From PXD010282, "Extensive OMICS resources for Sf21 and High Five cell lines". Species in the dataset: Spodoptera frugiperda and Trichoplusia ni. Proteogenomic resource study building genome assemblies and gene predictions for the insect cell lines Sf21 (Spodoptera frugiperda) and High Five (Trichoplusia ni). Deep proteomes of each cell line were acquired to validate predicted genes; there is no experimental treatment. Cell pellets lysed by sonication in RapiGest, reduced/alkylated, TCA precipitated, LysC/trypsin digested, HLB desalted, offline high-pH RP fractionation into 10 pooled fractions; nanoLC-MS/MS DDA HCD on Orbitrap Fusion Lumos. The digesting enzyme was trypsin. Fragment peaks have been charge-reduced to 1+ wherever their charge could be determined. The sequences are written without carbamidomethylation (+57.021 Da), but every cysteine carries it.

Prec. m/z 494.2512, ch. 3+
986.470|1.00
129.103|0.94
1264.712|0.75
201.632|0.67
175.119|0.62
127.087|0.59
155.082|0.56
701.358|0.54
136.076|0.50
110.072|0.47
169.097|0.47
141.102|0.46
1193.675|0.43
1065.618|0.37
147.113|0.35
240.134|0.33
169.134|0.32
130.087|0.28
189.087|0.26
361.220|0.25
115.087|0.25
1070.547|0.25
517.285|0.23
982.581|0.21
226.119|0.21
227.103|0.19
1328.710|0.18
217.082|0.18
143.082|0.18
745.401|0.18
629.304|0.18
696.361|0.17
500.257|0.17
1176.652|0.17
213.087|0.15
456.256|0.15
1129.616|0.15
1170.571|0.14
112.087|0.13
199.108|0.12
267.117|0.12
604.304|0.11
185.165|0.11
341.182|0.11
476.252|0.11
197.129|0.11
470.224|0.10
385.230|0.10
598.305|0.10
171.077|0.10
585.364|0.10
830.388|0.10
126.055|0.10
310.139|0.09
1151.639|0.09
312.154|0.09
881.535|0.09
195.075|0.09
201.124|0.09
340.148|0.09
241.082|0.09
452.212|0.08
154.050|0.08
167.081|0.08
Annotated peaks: imm(R-17) at 112.087, a2 at 141.102, b2 at 169.097, y1 at 175.119, int. PGA at 226.119, b3 at 240.134, int. PDK at 341.182, y3 at 361.220, int. PAAPD at 452.212, int. PDKE at 470.224, y4 at 476.252, y6 at 604.304, y7 at 701.358, y11 at 1170.571
Peptide call: APAAPDKEPGADSVR (99%)
Modifications: none | Elemental formula: C62H101N19O23 | Theoretical neutral mass: 1479.7318 Da | Mass error: +0.0 ppm | Matched intensity: 23% | Measured neutral mass: 1479.732 Da | Stretches of unproven order: A1-P2, P5-E8, G10-A11, S13-V14